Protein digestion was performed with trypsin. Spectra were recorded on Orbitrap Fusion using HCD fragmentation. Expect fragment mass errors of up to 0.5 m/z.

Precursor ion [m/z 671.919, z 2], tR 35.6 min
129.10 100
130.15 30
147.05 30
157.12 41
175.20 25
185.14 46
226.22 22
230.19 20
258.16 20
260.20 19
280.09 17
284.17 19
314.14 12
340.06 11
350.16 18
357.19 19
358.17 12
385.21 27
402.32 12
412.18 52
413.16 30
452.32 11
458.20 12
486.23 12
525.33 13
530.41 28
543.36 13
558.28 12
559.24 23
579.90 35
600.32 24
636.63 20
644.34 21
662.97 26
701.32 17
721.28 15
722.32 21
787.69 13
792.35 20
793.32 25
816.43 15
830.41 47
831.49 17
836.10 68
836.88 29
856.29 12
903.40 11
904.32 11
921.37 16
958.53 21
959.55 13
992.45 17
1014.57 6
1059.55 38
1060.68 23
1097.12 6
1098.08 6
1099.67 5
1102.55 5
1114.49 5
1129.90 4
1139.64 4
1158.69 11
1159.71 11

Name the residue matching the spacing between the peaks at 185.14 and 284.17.
Delta = 99.03; match: valine (V) (residue mass 99.07).

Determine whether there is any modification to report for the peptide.
The answer is no.

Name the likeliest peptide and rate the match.
ALVTKETLLQVK
ID confidence: 0.99

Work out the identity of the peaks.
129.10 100 y1-18
130.15 30 unassigned
147.05 30 y1
157.12 41 a2
175.20 25 unassigned
185.14 46 b2
226.22 22 unassigned
230.19 20 unassigned
258.16 20 unassigned
260.20 19 unassigned
280.09 17 unassigned
284.17 19 b3
314.14 12 unassigned
340.06 11 unassigned
350.16 18 unassigned
357.19 19 a4 or y3-17
358.17 12 unassigned
385.21 27 b4
402.32 12 unassigned
412.18 52 unassigned
413.16 30 unassigned
452.32 11 unassigned
458.20 12 unassigned
486.23 12 unassigned
525.33 13 unassigned
530.41 28 y9^2+
543.36 13 unassigned
558.28 12 unassigned
559.24 23 unassigned
579.90 35 y10^2+
600.32 24 y5
636.63 20 y11^2+
644.34 21 unassigned
662.97 26 precursor-18^2+
701.32 17 y6
721.28 15 unassigned
722.32 21 unassigned
787.69 13 unassigned
792.35 20 unassigned
793.32 25 unassigned
816.43 15 unassigned
830.41 47 y7
831.49 17 y7 isotope
836.10 68 unassigned
836.88 29 unassigned
856.29 12 unassigned
903.40 11 unassigned
904.32 11 unassigned
921.37 16 unassigned
958.53 21 y8
959.55 13 y8 isotope
992.45 17 unassigned
1014.57 6 unassigned
1059.55 38 y9
1060.68 23 y9 isotope
1097.12 6 unassigned
1098.08 6 unassigned
1099.67 5 unassigned
1102.55 5 unassigned
1114.49 5 unassigned
1129.90 4 unassigned
1139.64 4 unassigned
1158.69 11 y10
1159.71 11 unassigned

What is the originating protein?
H1.3 linker histone, cluster member L homeolog (h1-3.L, Q1KMU2), residues 92 to 103 (not unique: other genes encoding it, 9).